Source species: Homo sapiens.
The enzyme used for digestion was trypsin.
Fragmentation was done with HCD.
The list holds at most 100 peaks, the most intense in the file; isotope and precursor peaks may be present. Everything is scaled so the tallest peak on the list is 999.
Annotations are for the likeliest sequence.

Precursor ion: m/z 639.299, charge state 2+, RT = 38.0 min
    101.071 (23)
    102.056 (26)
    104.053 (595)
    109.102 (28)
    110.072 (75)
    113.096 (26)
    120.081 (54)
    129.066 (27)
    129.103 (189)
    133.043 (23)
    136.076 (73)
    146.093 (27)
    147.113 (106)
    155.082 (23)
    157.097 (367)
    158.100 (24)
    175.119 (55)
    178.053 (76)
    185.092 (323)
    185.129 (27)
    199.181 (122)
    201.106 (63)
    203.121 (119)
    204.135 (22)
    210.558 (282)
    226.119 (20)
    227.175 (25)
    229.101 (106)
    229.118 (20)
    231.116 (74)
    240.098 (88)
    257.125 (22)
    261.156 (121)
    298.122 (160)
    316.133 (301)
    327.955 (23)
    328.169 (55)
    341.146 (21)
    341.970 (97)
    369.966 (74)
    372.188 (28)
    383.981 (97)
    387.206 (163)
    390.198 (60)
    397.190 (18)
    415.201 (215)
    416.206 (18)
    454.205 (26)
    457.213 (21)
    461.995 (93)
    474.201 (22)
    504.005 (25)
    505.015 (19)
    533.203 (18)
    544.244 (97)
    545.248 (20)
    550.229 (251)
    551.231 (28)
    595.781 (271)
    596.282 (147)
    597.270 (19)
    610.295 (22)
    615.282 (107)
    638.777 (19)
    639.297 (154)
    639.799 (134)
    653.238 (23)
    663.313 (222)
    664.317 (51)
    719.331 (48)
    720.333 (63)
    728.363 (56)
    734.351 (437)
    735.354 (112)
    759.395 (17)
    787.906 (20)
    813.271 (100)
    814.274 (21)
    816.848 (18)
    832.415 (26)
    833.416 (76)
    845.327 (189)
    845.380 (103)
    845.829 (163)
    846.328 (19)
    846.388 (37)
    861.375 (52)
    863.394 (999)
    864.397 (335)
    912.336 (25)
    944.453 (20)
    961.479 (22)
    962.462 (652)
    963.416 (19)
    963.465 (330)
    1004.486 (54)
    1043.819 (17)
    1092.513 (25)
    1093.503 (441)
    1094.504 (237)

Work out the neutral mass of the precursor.
Computed: 1276.583 Da. Method: (m/z − 1.00728) × 2.

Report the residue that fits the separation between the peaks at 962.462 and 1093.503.
The gap is 131.041, which matches methionine (M), residue mass 131.040.

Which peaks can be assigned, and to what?
102.056	E immonium
104.053	M immonium
129.103	y1-H2O
133.043	C(cam) immonium
147.113	y1
157.097	a2
158.100	a2 iso1
185.092	b2
185.129	internal AL
201.106	internal PM-CO
203.121	internal MV-CO
229.101	internal PM
229.118	internal VE
231.116	internal MV
261.156	y2
298.122	b3-H2O
316.133	b3
328.169	internal PMV
372.188	y3-H2O
387.206	a4
390.198	y3
397.190	b4-H2O
415.201	b4
416.206	b4 iso1
457.213	internal PMVE
474.201	internal EALC[Carbamidomethyl]
533.203	y4-NH3
544.244	b5
545.248	b5 iso1
550.229	y4
551.231	y4 iso1
595.781	y10++
596.282	y10++ iso1
597.270	b6-H2O
615.282	b6
639.297	prec++
639.799	prec++ iso1
663.313	y5
664.317	y5 iso1
728.363	b7
734.351	y6
735.354	y6 iso1
845.380	y7-H2O
846.388	y7-H2O iso1
863.394	y7
864.397	y7 iso1
944.453	y8-H2O
962.462	y8
963.465	y8 iso1
1093.503	y9
1094.504	y9 iso1

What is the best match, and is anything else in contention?
SPMVEALC[Carbamidomethyl]ENK (prob. 99%)

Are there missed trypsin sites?
None were missed.

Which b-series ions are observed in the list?
b2, b3, b4, b5, b6 and b7.